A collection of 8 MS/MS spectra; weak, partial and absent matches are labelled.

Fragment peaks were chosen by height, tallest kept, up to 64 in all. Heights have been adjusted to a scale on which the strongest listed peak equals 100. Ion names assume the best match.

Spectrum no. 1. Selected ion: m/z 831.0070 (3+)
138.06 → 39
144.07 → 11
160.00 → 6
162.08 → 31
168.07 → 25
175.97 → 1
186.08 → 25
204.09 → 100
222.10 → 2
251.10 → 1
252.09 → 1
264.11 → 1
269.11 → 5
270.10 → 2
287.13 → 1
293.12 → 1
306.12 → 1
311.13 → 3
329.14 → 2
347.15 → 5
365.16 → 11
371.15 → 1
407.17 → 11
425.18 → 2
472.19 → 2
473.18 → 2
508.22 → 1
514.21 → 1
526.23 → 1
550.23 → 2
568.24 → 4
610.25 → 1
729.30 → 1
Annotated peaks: nothing assigned
Rank 1: unidentified

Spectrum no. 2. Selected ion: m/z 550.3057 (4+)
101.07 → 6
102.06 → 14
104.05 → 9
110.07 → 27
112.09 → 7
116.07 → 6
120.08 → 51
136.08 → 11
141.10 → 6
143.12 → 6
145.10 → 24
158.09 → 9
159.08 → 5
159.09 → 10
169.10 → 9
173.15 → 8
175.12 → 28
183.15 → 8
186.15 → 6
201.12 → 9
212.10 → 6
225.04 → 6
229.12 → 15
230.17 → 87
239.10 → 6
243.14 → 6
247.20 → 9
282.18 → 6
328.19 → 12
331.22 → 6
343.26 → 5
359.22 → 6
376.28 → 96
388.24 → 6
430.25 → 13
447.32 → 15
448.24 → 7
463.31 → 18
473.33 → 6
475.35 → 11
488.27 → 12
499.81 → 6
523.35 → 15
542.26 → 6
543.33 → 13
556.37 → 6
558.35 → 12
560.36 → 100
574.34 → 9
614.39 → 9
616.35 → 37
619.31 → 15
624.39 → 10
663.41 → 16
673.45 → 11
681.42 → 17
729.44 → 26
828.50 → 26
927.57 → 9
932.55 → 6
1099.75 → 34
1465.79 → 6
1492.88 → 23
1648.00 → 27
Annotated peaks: nothing assigned
Rank 1: no reliable match

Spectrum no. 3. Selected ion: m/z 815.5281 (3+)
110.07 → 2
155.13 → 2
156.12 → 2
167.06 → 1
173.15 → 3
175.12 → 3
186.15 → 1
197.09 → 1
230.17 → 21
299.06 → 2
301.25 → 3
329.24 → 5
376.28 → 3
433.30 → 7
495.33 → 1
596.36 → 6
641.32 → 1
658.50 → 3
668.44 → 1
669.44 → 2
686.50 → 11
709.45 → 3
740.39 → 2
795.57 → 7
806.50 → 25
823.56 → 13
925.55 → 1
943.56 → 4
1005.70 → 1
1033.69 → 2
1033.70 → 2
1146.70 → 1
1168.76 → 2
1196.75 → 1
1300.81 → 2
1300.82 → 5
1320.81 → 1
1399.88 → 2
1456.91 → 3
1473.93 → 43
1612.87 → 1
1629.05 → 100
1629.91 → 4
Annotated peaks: nothing assigned
Rank 1: no peptide assigned

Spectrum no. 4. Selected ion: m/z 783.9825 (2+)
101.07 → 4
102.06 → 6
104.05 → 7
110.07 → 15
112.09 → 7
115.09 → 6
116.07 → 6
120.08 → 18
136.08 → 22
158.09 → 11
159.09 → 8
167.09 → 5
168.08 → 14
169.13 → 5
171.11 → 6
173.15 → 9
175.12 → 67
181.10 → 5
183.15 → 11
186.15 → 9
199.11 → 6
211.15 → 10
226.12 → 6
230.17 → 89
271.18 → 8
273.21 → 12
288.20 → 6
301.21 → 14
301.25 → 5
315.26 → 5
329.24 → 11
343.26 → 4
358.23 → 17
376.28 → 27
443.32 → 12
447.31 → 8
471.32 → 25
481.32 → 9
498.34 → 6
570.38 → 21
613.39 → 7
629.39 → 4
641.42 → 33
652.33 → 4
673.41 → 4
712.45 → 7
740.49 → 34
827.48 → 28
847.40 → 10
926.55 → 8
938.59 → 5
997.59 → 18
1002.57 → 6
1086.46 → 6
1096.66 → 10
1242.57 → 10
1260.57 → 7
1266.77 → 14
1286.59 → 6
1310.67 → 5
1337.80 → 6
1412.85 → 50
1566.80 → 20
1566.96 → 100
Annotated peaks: 1566.96 (precursor), 230.17 (intact tag), 175.12 (y1), 740.49 (b6), 641.42 (b5), 827.48 (y7), 471.32 (b3), 570.38 (b4), 997.59 (y9), 358.23 (b2), 1266.77 (y12), 301.21 (b1), 273.21 (a1), 443.32 (a3), 158.09 (y1-NH3), 1096.66 (y10), 481.32 (y4-NH3), 926.55 (y8), 271.18 (y2-NH3), 112.09 (imm(R-NH3)), 104.05 (imm(M)), 498.34 (y4), 288.20 (y2), 938.59 (b8), 629.39 (y5)
Rank 1: [+229.1629]-AGLVAVPTMPLLR
Certainty: 0.99
Alternatives: -

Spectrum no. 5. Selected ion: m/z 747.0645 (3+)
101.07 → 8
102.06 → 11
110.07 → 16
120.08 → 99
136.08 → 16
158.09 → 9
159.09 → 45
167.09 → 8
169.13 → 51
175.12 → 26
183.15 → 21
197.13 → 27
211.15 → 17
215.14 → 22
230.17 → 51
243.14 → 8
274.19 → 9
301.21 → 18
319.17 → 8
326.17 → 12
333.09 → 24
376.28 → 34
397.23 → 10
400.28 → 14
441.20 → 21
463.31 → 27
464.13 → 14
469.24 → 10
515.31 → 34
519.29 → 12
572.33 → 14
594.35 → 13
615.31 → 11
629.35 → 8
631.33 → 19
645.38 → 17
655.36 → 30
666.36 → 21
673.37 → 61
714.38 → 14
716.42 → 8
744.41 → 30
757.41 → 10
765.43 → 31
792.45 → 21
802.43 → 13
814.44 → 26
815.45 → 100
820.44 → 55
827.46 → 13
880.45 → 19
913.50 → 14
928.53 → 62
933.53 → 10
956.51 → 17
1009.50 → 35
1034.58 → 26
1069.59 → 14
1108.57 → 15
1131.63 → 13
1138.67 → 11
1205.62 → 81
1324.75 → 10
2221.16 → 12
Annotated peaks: nothing assigned
Rank 1: no confident match

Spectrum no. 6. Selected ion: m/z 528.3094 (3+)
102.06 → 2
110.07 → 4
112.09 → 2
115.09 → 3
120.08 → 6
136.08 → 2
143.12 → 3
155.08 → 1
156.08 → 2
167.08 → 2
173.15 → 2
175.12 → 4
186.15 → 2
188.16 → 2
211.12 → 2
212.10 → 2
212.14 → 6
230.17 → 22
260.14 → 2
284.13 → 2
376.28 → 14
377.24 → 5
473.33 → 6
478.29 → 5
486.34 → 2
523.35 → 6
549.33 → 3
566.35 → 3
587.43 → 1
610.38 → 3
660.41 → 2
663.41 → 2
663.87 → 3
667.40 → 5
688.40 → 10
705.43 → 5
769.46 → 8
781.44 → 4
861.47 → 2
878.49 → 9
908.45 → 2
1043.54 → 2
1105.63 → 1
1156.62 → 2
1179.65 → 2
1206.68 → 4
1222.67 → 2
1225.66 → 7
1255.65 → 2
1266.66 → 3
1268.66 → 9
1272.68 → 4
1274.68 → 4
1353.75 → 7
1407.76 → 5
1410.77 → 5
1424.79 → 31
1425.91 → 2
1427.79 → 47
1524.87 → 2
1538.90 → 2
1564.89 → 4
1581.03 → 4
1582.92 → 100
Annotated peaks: 1582.92 (precursor), 230.17 (intact tag), 376.28 (y1), 688.40 (b4-NH3), 878.49 (y6), 120.08 (imm(F)), 523.35 (y2), 705.43 (b4), 478.29 (b2), 667.40 (y4), 377.24 (b1), 1206.68 (y9), 781.44 (y5), 549.33 (b3), 610.38 (y3), 112.09 (imm(R-NH3)), 861.47 (y6-NH3), 1105.63 (y8)
Rank 1: [+229.1629]-FTARPNGSFK[+229.1629]
Certainty: 0.99
Alternatives: -

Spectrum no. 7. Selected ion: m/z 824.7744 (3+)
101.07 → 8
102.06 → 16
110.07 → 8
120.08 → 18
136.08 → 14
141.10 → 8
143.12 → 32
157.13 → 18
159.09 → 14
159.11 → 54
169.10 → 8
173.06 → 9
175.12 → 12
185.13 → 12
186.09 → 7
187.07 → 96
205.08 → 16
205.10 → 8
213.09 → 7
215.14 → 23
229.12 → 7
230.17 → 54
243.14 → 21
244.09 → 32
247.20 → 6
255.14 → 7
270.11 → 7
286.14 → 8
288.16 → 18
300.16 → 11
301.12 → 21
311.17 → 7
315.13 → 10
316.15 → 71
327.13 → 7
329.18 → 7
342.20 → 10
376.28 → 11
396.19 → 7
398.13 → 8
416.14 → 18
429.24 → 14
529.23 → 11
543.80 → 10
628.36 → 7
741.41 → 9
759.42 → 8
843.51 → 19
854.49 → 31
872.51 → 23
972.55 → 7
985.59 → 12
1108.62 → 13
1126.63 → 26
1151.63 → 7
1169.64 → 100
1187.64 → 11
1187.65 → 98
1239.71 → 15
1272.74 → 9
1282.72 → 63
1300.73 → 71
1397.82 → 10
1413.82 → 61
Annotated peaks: 230.17 (intact tag), 843.51 (b5), 102.06 (imm(E)), 985.59 (b7), 175.12 (y1), 1397.82 (b11), 110.07 (imm(H))
Rank 1: [+229.1629]-MLVRNAAGIELM[+15.9949]SNVC[+57.0215]RHR
Certainty: 0.50
Alternatives: [+229.1629]-M[+15.9949]LVRNAAGIELMSNVC[+57.0215]RHR, probability 0.05
The site of the modification is ambiguous.

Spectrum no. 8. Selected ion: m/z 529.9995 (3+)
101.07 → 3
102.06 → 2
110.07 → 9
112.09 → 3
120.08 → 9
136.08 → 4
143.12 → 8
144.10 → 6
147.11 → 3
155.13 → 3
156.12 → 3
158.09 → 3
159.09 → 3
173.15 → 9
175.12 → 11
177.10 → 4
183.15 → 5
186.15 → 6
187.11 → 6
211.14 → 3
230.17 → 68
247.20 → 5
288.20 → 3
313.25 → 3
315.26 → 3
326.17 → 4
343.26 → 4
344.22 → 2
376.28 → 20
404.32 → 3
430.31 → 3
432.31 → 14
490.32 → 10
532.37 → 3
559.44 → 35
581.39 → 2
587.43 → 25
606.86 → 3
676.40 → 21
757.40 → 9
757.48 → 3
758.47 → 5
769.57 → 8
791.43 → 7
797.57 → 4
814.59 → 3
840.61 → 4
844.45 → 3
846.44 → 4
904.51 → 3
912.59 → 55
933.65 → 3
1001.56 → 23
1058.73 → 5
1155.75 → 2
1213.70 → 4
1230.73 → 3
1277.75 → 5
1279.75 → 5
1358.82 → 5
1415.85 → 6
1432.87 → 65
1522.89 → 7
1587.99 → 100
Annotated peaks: 1587.99 (precursor), 230.17 (intact tag), 912.59 (b4), 559.44 (a1), 587.43 (b1), 1001.56 (y6), 676.40 (y3), 376.28 (y1), 490.32 (y2), 769.57 (a3), 791.43 (y4), 797.57 (b3), 326.17 (internal-PLD), 159.09 (imm(W)), 904.51 (y5), 606.86 (b6^2+)
Rank 1: [+229.1629]-K[+229.1629]PLDWNK[+229.1629]
Certainty: 0.95
Alternatives: -

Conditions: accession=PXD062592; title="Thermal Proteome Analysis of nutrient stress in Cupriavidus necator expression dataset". The sample was taken from Cupriavidus necator H16. Proteins were proteolysed with trypsin. Recorded on Q Exactive. Processing: isotope clusters collapsed and converted to charge 1; other peaks left as measured.